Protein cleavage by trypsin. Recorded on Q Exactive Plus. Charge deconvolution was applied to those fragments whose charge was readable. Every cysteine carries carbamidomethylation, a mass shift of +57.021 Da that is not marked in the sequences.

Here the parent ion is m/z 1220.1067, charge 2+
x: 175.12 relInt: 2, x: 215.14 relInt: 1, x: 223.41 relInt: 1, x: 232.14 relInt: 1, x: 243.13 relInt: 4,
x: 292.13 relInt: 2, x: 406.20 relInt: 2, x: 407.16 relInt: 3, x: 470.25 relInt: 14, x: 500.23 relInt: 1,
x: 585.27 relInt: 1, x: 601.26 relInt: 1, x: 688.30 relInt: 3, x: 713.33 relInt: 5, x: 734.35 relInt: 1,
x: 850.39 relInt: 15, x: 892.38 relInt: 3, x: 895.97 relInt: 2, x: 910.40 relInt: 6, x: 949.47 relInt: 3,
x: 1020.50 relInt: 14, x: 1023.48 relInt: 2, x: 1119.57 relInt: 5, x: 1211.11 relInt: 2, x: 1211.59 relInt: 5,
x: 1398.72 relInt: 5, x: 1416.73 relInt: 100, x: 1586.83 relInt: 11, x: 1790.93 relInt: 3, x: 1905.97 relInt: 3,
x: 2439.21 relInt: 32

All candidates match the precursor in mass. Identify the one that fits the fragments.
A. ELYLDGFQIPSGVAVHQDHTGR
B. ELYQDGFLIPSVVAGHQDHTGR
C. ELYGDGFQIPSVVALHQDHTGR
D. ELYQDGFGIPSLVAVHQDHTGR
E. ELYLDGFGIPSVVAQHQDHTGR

(D)
Number of matched b and y ions: 11 for A, 12 for B, 11 for C, 18 for D and 8 for E.

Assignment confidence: 99%
Peak assignments:
175.12: y1 +R
232.14: y2 +G
470.25: y4 +HT
585.27: y5 +D
713.33: y6 +Q
850.39: y7 +H
949.47: y8 +V
1020.50: y9 +A
1119.57: y10 +V
1416.73: y13 +PSL
1586.83: y15 +GI
1790.93: y17 +GF
895.97: y17^2+
1905.97: y18 +D
243.13: b2 +EL
406.20: b3 +Y
910.40: b8
1023.48: b9 +I
1398.72: y13-18
688.30: b6-18
892.38: b8-18
215.14: a2
1211.11: prec-18^2+
1211.59: prec-17^2+
2439.21: prec
292.13: int(YQ)
407.16: int(YQD)